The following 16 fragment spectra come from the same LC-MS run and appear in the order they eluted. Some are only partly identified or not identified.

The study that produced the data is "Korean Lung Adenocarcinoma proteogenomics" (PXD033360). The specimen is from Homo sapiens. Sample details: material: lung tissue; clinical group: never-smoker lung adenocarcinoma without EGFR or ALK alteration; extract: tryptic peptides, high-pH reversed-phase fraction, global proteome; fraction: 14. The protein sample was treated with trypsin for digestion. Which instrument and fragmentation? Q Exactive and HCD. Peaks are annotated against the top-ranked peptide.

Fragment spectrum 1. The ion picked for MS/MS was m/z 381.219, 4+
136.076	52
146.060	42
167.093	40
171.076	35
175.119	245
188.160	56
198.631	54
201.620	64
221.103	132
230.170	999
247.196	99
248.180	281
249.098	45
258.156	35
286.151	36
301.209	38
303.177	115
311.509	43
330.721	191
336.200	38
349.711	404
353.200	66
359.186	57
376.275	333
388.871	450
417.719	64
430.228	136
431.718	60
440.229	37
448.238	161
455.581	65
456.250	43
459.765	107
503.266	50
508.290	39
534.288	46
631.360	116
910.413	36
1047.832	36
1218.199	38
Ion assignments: no ion series assigned
Proposed peptide: unidentified
Measured neutral mass: 1520.847 Da

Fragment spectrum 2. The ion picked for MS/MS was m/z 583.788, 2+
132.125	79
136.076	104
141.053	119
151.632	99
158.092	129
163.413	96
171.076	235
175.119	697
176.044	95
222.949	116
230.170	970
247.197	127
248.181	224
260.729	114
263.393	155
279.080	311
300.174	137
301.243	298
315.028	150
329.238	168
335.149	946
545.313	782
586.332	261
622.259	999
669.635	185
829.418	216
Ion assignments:
158.092: y1-NH3
175.119: y1
230.170: tag ion
301.243: a1
329.238: b1
335.149: y2
545.313: b3
622.259: y5
Proposed peptide: [TMT6plex]-VTDGTEC[Carbamidomethyl]R
ID confidence: 0.55
Measured neutral mass: 1165.561 Da

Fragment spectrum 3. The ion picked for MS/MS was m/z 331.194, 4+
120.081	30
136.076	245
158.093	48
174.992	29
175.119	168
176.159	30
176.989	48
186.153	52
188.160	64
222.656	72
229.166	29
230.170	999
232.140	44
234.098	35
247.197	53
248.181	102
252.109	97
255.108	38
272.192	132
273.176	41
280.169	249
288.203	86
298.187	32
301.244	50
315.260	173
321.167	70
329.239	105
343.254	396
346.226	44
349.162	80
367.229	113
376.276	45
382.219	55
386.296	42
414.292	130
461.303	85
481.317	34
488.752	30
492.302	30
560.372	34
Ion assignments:
136.076: imm Y
158.093: y1-NH3
175.119: y1
222.656: y3++
230.170: tag ion
280.169: y4++
288.203: y2
301.244: a1
329.239: b1
382.219: b4++
488.752: y7-NH3++
492.302: b2
Proposed peptide: [TMT6plex]-VYRDDRLR
ID confidence: 0.95
Theoretical neutral mass: 1320.7465 Da | Taxon: Homo sapiens | Measured neutral mass: 1320.747 Da

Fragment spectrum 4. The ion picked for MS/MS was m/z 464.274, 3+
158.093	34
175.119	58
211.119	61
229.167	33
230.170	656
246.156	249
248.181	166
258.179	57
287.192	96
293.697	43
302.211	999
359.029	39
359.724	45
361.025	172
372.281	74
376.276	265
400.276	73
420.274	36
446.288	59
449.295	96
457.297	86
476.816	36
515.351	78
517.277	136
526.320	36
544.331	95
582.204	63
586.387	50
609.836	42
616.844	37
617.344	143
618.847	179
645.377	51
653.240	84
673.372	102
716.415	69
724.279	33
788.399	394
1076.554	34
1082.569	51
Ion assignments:
230.170: tag ion
258.179: y2-NH3++
287.192: b1
293.697: y3-NH3++
302.211: y3++
359.724: y4++
372.281: a2
376.276: y1
400.276: b2
457.297: b3
515.351: y2-NH3
526.320: b4-H2O
544.331: b4
586.387: y3-NH3
645.377: a5
673.372: b5
788.399: b6
Proposed peptide: [TMT6plex]-GIGSEDARK[TMT6plex]
ID confidence: 0.95
Theoretical neutral mass: 1389.7982 Da | Taxon: Homo sapiens | Measured neutral mass: 1389.800 Da

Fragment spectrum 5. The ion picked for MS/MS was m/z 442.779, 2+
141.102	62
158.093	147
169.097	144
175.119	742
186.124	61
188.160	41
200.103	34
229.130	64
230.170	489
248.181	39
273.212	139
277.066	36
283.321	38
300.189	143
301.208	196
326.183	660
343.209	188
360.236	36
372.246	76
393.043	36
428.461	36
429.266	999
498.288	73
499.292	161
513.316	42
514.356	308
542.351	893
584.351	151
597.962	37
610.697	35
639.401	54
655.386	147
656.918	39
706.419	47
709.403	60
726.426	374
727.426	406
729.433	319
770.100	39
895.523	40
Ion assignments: no ion series assigned
Proposed peptide: unknown
Measured neutral mass: 883.543 Da

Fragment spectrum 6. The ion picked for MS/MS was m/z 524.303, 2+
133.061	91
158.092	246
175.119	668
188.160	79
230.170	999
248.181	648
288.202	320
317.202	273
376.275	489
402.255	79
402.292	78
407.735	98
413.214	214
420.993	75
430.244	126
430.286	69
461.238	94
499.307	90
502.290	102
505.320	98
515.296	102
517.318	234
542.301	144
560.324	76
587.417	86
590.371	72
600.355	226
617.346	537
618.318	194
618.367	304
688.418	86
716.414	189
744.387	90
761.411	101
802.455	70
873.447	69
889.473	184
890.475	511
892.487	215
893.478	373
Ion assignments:
158.092: y1-NH3
175.119: y1
230.170: tag ion
317.202: b1
402.292: a2
413.214: y4-NH3
430.244: y4
430.286: b2
499.307: b3-H2O
515.296: precursor-H2O++
517.318: b3
590.371: a4
600.355: b4-H2O
618.318: y6
618.367: b4
802.455: b6
Proposed peptide: [TMT6plex]-SISTPSAR
ID confidence: 0.90
Theoretical neutral mass: 1046.5923 Da | Taxon: Homo sapiens | Measured neutral mass: 1046.591 Da

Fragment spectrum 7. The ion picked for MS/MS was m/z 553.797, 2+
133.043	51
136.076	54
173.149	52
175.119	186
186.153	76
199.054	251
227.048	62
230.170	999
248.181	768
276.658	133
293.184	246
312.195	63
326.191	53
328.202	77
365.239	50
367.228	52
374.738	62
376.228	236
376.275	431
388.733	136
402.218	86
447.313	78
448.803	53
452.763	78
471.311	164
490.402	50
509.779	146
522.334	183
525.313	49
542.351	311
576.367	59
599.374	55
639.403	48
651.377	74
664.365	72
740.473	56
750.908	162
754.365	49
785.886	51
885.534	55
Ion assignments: no ion series assigned
Proposed peptide: not identified
Measured neutral mass: 1105.579 Da

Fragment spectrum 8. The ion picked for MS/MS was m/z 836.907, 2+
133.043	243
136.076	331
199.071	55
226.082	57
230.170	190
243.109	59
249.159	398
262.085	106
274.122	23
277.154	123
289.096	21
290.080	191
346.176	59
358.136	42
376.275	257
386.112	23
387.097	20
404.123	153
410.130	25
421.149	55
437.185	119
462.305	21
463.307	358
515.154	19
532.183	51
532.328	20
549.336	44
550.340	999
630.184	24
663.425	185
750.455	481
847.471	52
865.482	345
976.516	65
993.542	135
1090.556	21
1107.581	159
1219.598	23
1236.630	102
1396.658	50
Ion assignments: no ion series assigned
Proposed peptide: none found
Measured neutral mass: 1671.799 Da

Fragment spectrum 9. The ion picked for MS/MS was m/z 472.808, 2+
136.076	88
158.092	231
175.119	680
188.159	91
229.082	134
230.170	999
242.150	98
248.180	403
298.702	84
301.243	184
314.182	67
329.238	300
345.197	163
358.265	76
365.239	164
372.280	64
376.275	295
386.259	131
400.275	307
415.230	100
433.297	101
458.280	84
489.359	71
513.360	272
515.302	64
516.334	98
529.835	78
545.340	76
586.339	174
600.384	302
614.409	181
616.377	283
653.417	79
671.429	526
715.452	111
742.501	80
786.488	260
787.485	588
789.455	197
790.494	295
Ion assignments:
158.092: y1-NH3
175.119: y1
230.170: tag ion
301.243: a1
314.182: y3-NH3
329.238: b1
372.280: a2
400.275: b2
415.230: y4-NH3
513.360: b3
545.340: y5
614.409: b4
616.377: y6
653.417: b5-H2O
671.429: b5
Proposed peptide: [TMT6plex]-VALTGVR
ID confidence: 0.90
Theoretical neutral mass: 943.6018 Da | Taxon: Homo sapiens | Measured neutral mass: 943.601 Da

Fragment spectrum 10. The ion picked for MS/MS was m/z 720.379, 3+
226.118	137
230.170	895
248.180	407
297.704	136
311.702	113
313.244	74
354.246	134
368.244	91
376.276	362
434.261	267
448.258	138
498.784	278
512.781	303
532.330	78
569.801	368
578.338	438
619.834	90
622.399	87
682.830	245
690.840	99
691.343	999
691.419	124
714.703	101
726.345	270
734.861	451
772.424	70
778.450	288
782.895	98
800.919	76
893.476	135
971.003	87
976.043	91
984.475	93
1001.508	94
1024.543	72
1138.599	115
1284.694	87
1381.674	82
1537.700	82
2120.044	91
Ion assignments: no ion series assigned
Proposed peptide: unknown
Measured neutral mass: 2158.115 Da

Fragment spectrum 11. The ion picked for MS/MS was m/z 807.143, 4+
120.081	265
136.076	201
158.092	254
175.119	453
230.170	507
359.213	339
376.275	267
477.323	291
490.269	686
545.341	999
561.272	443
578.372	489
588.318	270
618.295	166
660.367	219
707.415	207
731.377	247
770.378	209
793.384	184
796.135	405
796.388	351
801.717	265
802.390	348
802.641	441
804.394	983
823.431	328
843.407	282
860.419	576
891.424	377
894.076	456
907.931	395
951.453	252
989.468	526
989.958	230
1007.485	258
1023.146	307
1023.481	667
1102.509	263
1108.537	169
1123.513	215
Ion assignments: no ion series assigned
Proposed peptide: no peptide assigned
Measured neutral mass: 3224.543 Da
Seems to contain ions of: [TMT6plex]-ETQTDSISRYETSSTSAGDRYDSLLGR, charge 4, m/z 806.89; its peaks: y1 175.119, y5 545.341, b3 588.318, y6 660.367, b5 804.394, y7 823.431, b6 891.424

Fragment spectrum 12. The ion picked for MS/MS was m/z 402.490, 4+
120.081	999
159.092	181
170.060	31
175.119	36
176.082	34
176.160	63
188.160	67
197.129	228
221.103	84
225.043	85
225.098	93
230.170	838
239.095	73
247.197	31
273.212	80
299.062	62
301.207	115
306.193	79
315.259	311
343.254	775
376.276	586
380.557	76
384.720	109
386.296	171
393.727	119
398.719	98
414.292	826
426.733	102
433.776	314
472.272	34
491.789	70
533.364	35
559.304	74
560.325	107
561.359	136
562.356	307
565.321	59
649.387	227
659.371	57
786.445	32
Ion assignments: no ion series assigned
Proposed peptide: unknown
Measured neutral mass: 1605.931 Da

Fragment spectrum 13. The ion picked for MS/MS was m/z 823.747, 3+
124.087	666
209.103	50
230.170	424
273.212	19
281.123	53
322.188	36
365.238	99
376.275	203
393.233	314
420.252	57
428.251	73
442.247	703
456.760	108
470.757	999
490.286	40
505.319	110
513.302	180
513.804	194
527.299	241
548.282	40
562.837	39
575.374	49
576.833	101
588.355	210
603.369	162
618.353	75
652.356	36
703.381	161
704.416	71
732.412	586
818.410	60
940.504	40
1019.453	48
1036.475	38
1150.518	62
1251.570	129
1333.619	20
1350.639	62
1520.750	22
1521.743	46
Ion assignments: no ion series assigned
Proposed peptide: no confident match
Measured neutral mass: 2468.219 Da

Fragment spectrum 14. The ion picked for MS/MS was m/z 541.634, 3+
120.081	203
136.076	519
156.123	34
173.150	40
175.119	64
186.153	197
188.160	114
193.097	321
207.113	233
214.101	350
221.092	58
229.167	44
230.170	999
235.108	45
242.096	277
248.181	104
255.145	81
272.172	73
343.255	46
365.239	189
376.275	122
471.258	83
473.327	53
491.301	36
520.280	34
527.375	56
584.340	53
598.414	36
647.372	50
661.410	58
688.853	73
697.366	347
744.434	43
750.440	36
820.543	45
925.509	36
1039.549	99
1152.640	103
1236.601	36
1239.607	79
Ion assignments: no ion series assigned
Proposed peptide: no reliable match
Measured neutral mass: 1621.880 Da

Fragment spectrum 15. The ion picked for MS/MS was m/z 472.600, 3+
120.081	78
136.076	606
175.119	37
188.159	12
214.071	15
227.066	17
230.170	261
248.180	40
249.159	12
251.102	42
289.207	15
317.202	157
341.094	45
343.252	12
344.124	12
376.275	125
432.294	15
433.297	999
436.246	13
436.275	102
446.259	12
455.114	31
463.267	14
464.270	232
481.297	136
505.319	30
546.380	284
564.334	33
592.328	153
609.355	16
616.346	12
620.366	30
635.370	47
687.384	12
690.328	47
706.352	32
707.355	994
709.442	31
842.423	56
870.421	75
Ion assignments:
120.081: imm F
136.076: imm Y
230.170: tag ion
289.207: a1
317.202: b1
376.275: y1
433.297: y2
436.275: a2
446.259: b2-H2O
464.270: b2
546.380: y3
564.334: a3
592.328: b3
690.328: b4-NH3
707.355: b4
709.442: y4
842.423: a5
870.421: b5
Proposed peptide: [TMT6plex]-SFQDYLGK[TMT6plex]
ID confidence: 0.90
Theoretical neutral mass: 1414.7862 Da | Taxon: Homo sapiens | Measured neutral mass: 1414.778 Da

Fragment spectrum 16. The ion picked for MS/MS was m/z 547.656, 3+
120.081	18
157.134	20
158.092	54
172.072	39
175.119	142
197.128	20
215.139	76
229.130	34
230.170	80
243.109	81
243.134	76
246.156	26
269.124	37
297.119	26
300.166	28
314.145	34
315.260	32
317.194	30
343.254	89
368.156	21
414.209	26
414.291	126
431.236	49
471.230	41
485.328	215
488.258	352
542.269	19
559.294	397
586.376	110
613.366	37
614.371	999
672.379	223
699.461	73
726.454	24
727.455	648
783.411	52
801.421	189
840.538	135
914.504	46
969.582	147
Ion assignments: no ion series assigned
Proposed peptide: not identified
Measured neutral mass: 1639.946 Da